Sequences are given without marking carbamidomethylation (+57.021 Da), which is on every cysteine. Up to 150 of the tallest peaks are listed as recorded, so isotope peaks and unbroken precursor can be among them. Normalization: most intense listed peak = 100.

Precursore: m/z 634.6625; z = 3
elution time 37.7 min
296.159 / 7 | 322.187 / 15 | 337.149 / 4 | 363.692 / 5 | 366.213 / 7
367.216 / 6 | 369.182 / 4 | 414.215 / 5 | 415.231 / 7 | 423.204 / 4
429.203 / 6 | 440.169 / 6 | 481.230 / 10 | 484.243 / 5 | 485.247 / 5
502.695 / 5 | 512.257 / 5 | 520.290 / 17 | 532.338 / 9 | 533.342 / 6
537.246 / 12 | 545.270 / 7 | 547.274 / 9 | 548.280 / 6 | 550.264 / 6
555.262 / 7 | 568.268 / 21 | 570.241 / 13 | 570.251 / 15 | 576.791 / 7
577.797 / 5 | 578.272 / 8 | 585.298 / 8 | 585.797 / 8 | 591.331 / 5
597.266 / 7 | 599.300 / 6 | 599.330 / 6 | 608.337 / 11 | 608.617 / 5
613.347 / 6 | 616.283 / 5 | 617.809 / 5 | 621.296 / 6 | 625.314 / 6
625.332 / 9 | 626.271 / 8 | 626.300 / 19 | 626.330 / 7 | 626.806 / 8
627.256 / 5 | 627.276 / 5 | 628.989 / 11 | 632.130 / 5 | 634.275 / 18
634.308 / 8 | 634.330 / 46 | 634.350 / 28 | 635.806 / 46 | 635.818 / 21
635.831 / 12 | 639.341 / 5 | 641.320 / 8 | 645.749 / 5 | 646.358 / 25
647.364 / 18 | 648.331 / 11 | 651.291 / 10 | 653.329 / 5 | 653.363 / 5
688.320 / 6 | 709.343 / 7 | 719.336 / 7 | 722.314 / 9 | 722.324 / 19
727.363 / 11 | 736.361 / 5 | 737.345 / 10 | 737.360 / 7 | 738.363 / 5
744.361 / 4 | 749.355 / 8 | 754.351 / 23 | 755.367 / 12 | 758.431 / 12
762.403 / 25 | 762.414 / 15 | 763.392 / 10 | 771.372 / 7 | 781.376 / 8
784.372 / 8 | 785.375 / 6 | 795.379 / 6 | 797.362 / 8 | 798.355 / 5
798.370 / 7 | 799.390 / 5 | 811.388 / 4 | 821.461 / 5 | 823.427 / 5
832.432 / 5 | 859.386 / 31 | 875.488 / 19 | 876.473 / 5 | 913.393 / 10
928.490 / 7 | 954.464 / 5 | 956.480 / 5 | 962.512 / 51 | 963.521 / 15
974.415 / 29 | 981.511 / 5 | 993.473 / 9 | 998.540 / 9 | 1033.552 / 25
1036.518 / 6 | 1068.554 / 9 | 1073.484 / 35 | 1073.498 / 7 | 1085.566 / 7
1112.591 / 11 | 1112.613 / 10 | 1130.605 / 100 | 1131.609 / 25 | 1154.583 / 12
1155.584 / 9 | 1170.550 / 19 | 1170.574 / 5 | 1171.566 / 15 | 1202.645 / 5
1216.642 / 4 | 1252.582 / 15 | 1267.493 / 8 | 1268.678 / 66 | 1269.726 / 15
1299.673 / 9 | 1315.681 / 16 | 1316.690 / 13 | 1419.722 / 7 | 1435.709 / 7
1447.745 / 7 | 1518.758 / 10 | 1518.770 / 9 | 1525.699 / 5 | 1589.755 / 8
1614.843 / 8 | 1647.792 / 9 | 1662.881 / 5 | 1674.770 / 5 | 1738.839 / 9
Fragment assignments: y11 (1130.605); y9 (962.512); y10 (1033.552); y7 (762.403); y11 isotope (1131.609); b7-H2O (754.351); b6-H2O (568.268); y8 (875.488); y9 isotope (963.521); parent-NH3^3+ (628.989); y11-H2O (1112.591); y14 (1518.758); b17-NH3 (1738.839); y5 (532.338); y12-NH3 (1299.673); y15 (1589.755); b4-H2O (366.213); b3-NH3 (296.159); y5 isotope (533.342); y15^2+ (795.379); internal-PASID (484.243)
Sequence: QAIADSWPASIDDSVAKK
Posterior probability: 90%
Modified residues: none
Formula: C83H132N22O29
Monoisotopic mass: 1900.9531 Da
Explained intensity: 24%

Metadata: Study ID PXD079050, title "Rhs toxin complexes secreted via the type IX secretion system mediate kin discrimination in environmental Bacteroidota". Species of origin: Chryseobacterium nematophagum. Conditions of this sample: material: culture supernatant (secreted proteins); time: overnight culture; extract: TCA precipitation. Proteins were cut into peptides with trypsin. Instrument used: timsTOF HT.